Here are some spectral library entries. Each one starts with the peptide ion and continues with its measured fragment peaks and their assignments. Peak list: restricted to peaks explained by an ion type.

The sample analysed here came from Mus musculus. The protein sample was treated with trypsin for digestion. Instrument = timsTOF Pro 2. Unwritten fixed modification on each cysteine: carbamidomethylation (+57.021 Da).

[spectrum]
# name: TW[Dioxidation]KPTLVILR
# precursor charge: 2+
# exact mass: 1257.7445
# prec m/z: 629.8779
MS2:
[320.122,10] "b2+"
[347.169,2] "int. W[Dioxidation]K"
[384.258,4] "y3-NH3+"
[401.284,5] "y3+"
[406.274,2] "y7++"
[411.258,9] "int. PTLV"
[430.206,3] "b3-H2O+"
[448.217,2] "b3+"
[461.812,2] "y8-NH3++"
[470.323,5] "y8++"
[500.352,10] "y4+"
[524.344,7] "int. PTLVI"
[579.349,2] "y9++"
[613.439,9] "y5+"
[646.309,1] "b5+"
[714.487,10] "y6+"
[793.526,3] "y7-H2O+"
[794.509,4] "y7-NH3+"
[811.538,100] "y7+"
[922.598,4] "y8-NH3+"
[939.632,14] "y8+"
Conf.: 90%